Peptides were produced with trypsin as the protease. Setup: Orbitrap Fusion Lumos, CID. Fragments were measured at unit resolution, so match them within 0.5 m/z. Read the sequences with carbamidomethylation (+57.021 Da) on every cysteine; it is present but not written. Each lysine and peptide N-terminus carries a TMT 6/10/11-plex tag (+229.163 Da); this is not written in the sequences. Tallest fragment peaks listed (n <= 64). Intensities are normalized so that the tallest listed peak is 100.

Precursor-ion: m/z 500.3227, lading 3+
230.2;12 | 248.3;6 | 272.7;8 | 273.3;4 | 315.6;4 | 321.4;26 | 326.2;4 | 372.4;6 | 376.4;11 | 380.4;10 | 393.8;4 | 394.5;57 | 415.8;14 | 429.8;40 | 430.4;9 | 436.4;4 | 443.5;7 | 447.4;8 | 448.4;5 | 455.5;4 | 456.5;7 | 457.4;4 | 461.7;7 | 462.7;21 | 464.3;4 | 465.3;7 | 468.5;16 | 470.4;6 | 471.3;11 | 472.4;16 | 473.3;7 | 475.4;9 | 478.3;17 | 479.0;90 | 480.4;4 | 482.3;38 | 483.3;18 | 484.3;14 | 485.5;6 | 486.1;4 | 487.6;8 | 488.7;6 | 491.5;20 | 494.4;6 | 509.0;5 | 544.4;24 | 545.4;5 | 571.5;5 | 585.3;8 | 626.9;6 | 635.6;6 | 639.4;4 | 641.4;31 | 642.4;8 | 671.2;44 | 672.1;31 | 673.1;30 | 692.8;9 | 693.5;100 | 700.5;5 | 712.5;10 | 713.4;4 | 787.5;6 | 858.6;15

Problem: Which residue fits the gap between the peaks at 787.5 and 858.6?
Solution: The residue mass of alanine (A) is 71.0, which matches the gap of 71.1.

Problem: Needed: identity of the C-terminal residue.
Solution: K, lysine.

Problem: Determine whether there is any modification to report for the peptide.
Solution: Negative.

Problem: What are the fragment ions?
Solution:
376.4: y1
447.4: y2
544.4: y3
272.7: y3++
641.4: y4
321.4: y4++
712.5: y5
787.5: b3
394.5: b3++
858.6: b4
429.8: b4++
478.3: b5++
545.4: y3 isotope
642.4: y4 isotope
713.4: y5 isotope

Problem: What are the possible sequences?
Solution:
#1 KAEAPPAK (confidence 99%)

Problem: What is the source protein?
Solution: Titin (Ttn, A2ASS6), residues 11222 to 11229.

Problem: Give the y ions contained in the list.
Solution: y1, y2, y3, y4 and y5.